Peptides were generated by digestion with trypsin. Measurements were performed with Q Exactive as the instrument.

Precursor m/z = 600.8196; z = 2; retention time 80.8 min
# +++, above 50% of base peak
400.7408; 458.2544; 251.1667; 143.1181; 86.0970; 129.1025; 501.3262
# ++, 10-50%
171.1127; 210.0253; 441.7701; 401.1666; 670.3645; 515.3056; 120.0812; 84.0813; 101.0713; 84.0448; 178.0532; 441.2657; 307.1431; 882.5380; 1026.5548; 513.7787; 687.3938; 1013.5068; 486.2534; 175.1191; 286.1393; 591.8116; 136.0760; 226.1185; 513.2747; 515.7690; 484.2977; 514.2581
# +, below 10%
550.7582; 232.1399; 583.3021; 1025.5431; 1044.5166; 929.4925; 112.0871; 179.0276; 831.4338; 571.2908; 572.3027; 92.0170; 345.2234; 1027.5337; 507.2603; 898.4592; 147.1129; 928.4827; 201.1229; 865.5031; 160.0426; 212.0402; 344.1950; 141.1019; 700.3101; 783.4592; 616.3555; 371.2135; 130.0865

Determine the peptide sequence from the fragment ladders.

Taking the precursor at m/z 600.8196 with its charge of 2+, we get a neutral mass of 1199.625 Da.

y-ion series, C-terminus onward, starting at 19.018 (water plus a proton):
y1 175.1191: +156.1013 = R
y2 232.1399: +57.0208 = G
y4 501.3262: +269.1863 = possibly L/I + R (order not shown)
y5 616.3555: +115.0293 = D
y6 687.3938: +71.0383 = A
From the final y ion to the full peptide (MH+): 513.24 = a gap (residues unknown)

Beginning at a proton (1.007), read the b ions from the N-terminus:
b2 171.1127: +170.1054 = possibly A + V, or G + L/I (order not shown)
b3 286.1393: +115.0266 = D
b4 401.1666: +115.0273 = D
b5 514.2581: +113.0915 = L/I
b7 700.3101: +186.0520 = possibly A + D, or E + G (order not shown)

These singly charged ions give only part of the sequence: [gap 170.1054]DDLAD[gap 269.1863]GR. I and L are not distinguished.

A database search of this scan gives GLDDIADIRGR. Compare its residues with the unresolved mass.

Gap 170.1054 -> GL (170.106)
Gap 269.1863 -> IR (269.185)
Calculated mass 1199.626 Da; observed 1199.625 Da.

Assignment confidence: very high, 99%
Fragment annotation: 86.10: immonium L/I, 112.09: immonium R-NH3, 143.12: a2, 171.11: b2, 175.12: y1, 232.14: y2, 286.14: b3, 344.20: y6 2+, 371.21: y3-NH3, 400.74: y7 2+, 401.17: b4, 458.25: y8 2+, 484.30: y4-NH3, 486.25: a5, 501.33: y4, 507.26: y9-NH3 2+, 514.26: b5, 515.77: y9 2+, 572.30: y10 2+, 591.81: precursor-H2O 2+, 616.36: y5, 670.36: y6-NH3, 687.39: y6, 700.31: b7, 783.46: y7-NH3, 1013.51: y9-NH3